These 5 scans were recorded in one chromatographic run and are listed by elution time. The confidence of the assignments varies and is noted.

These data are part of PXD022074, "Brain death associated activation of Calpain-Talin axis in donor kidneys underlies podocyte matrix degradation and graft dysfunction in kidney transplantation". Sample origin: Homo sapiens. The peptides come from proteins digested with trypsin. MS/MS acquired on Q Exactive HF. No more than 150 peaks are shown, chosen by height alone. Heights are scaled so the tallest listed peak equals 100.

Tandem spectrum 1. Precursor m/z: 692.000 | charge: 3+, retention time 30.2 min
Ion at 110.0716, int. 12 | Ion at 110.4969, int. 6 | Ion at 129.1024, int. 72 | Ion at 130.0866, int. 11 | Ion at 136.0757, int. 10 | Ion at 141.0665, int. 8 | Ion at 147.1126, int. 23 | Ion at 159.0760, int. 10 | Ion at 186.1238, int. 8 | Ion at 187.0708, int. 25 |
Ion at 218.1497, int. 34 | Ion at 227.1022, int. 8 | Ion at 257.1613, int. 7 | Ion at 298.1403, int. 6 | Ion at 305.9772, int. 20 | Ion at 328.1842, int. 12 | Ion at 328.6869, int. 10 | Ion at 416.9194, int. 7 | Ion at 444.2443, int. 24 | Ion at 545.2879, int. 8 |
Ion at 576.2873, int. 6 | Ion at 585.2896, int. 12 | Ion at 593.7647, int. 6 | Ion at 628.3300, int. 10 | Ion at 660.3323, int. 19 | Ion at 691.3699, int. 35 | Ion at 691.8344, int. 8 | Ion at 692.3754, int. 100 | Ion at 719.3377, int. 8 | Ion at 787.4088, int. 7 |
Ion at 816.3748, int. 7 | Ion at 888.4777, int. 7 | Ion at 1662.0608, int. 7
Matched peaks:
m/z 110.0716: imm(H)
m/z 129.1024: y1-H2O
m/z 130.0866: y1-NH3
m/z 147.1126: y1
m/z 159.0760: a2
m/z 186.1238: int. GK
m/z 187.0708: b2
m/z 218.1497: y2
m/z 227.1022: int. PE
m/z 257.1613: int. AGK
m/z 298.1403: int. PEA
m/z 444.2443: y4
m/z 545.2879: y5
m/z 576.2873: y11-H2O^2
m/z 585.2896: y11^2
m/z 593.7647: b12^2
m/z 719.3377: b7
m/z 787.4088: y7
m/z 816.3748: y15^2
m/z 888.4777: y8
Potential peptides: {"GEAGKFEAN[Deamidated]GSHTEITPEAK": 0.85, "none of these": 0.15}
Intensity explained: 55%
Backbone bonds with an ion: 10 of 19

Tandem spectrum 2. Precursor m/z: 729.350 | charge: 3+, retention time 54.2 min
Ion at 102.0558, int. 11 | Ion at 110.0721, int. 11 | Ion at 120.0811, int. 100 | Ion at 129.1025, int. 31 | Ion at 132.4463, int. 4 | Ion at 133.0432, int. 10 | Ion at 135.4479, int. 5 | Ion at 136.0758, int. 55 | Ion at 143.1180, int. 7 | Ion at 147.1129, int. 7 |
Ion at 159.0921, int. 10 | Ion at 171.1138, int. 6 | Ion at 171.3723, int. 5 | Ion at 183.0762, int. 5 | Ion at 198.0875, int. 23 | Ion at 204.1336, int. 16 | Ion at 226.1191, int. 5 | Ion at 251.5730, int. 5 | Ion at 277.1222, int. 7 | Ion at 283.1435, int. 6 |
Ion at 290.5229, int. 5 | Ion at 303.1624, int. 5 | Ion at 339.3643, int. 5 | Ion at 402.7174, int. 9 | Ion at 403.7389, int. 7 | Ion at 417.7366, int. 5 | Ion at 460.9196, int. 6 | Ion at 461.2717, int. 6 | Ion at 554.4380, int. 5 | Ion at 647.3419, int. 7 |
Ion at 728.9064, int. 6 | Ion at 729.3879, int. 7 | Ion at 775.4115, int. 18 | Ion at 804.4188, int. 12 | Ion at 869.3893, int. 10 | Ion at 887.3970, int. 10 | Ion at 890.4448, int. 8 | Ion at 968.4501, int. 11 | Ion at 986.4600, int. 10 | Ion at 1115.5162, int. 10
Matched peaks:
m/z 102.0558: a1
m/z 120.0811: imm(F)
m/z 129.1025: y1-H2O
m/z 133.0432: imm(C(cam))
m/z 136.0758: imm(Y)
m/z 147.1129: y1
m/z 159.0921: imm(W)
m/z 183.0762: b2-H2O
m/z 204.1336: y2
m/z 461.2717: y5
m/z 647.3419: y6
m/z 775.4115: y8
m/z 869.3893: b8-H2O
m/z 887.3970: b8
m/z 890.4448: y9
m/z 968.4501: b9-H2O
m/z 986.4600: b9
m/z 1115.5162: b10-H2O
Potential peptides: {"EAC[Carbamidomethyl]AGRLEVFYN[Deamidated]GAWGTVGK": 0.90}
Intensity explained: 68%
Backbone bonds with an ion: 8 of 19

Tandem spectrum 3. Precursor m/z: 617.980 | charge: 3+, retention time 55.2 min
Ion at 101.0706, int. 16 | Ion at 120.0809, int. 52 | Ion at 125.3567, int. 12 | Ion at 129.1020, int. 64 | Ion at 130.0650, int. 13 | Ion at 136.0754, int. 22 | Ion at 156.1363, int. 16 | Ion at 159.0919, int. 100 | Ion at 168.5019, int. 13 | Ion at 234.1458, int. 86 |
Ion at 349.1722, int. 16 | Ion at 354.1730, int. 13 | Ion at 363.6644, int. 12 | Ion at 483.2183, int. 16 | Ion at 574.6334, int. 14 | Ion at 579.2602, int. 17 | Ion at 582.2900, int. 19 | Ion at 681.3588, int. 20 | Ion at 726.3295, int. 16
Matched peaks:
m/z 101.0706: imm(Q)
m/z 120.0809: imm(F)
m/z 129.1020: y1-H2O
m/z 159.0919: imm(W)
m/z 234.1458: y2
m/z 349.1722: y3
m/z 354.1730: b3-H2O
m/z 363.6644: y6^2
m/z 483.2183: b4-H2O
m/z 579.2602: y5
m/z 582.2900: b5-H2O
m/z 681.3588: b6-H2O
m/z 726.3295: y6
Potential peptides: {"ENKEVVLQWFTEN[Deamidated]SK": 0.90}
Intensity explained: 83%
Backbone bonds with an ion: 4 of 14

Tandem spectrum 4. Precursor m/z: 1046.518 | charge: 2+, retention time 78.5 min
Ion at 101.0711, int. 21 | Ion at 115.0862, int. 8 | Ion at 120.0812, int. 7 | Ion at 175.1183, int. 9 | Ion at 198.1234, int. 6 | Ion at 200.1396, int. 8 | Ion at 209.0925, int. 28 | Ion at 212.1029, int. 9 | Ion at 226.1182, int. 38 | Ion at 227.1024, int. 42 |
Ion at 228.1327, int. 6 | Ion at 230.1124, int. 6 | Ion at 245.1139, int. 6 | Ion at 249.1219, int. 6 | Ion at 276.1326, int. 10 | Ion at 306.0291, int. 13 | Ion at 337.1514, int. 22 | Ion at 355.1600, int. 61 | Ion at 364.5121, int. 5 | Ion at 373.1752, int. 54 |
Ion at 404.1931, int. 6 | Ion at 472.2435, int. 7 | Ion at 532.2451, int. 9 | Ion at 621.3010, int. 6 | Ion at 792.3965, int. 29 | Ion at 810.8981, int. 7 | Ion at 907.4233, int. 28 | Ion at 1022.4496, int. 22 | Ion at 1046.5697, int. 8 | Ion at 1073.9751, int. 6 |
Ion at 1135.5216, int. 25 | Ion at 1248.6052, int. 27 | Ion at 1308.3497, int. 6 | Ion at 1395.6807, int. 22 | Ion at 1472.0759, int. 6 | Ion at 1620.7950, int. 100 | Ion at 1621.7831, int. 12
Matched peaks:
m/z 101.0711: imm(Q)
m/z 120.0812: imm(F)
m/z 175.1183: y1
m/z 198.1234: int. PQ-CO
m/z 200.1396: int. QV-CO
m/z 212.1029: int. TQ-H2O
m/z 226.1182: int. PQ
m/z 227.1024: b2-H2O
m/z 228.1327: int. QV
m/z 230.1124: int. TQ
m/z 245.1139: b2
m/z 276.1326: int. QF
m/z 355.1600: b3-H2O
m/z 373.1752: b3
m/z 404.1931: y3
m/z 472.2435: b4
m/z 532.2451: y4
m/z 792.3965: y6
m/z 810.8981: y13^2
m/z 907.4233: y7
m/z 1022.4496: y8
m/z 1135.5216: y9
m/z 1248.6052: y10
m/z 1395.6807: y11
m/z 1620.7950: y13
Potential peptides: {"[Acetyl]-TTQVPQFILDDFIQNDR": 0.90}
Intensity explained: 82%
Backbone bonds with an ion: 12 of 16

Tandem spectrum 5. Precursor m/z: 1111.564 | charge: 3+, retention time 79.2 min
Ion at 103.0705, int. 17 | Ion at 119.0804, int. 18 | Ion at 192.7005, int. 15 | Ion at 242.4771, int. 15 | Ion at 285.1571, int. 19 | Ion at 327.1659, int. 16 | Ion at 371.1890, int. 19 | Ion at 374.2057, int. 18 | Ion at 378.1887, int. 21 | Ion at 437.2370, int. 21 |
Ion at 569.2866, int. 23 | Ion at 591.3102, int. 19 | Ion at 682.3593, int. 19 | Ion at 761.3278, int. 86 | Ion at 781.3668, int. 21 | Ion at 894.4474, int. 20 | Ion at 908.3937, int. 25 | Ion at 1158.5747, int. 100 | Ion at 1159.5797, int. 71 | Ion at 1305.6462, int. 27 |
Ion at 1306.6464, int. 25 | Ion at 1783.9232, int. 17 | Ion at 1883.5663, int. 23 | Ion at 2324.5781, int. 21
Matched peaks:
m/z 285.1571: b2-H2O
m/z 371.1890: int. QEL
m/z 374.2057: b3
m/z 437.2370: int. PPEL
m/z 569.2866: int. PTQEL
m/z 591.3102: y5
m/z 761.3278: b6
m/z 908.3937: b7
m/z 1158.5747: y10
m/z 1159.5797: y10 iso1
m/z 1305.6462: y11
m/z 1306.6464: y11 iso1
Potential peptides: {"[Acetyl]-LFAEEEFLPLDPTQELIFPPELMIMAEK": 0.40, "none of these": 0.60}